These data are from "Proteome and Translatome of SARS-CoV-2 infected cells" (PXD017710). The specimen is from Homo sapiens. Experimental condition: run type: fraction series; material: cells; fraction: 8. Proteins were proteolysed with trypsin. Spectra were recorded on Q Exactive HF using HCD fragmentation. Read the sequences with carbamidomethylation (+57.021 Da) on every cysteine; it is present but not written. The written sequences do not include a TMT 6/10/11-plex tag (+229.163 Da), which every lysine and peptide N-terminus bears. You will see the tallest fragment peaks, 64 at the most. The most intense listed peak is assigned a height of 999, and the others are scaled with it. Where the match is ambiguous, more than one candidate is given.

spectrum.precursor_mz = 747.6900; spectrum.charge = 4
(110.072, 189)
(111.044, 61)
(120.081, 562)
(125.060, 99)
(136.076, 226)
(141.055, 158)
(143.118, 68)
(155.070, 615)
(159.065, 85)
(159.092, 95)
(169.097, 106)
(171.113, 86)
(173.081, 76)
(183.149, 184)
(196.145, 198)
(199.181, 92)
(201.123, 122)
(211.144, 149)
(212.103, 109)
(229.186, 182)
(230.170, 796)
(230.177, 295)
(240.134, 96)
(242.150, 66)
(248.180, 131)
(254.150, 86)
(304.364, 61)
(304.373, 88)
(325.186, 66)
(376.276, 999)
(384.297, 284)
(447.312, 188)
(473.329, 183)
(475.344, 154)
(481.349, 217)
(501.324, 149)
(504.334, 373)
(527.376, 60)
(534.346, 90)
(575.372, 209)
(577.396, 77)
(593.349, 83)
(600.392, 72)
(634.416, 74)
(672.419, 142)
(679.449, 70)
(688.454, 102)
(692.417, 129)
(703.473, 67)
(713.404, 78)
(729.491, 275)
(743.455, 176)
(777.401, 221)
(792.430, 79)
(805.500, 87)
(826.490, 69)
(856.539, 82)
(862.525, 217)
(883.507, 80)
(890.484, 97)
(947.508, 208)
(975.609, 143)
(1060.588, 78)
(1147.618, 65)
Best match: GTLM[+15.9949]ELGISPIVTSGLIMQLLAGAK (99%)
Modified residues: oxidation on M4 | Formula: C128[13C]8H237N29[15N]2O38S2 | Error: +3.1 ppm | Explained intensity: 38% | Precursor neutral mass: 2986.731 Da | Residues whose order the peaks leave open: G1-L3, M4-E5, P10-S14, G15-L20
What each peak is: intact tag = 230.170; int(LAG) = 242.150; y1 = 376.276; y2 = 447.312; a3 = 473.329; b3 = 501.324; y3 = 504.334; y4 = 575.372; y11^2+ = 672.419; y5 = 688.454; b5-CH4SO = 713.404; b5 = 777.401; b6-CH4SO = 826.490; b7-CH4SO = 883.507; b6 = 890.484; b7 = 947.508; b8 = 1060.588; b9 = 1147.618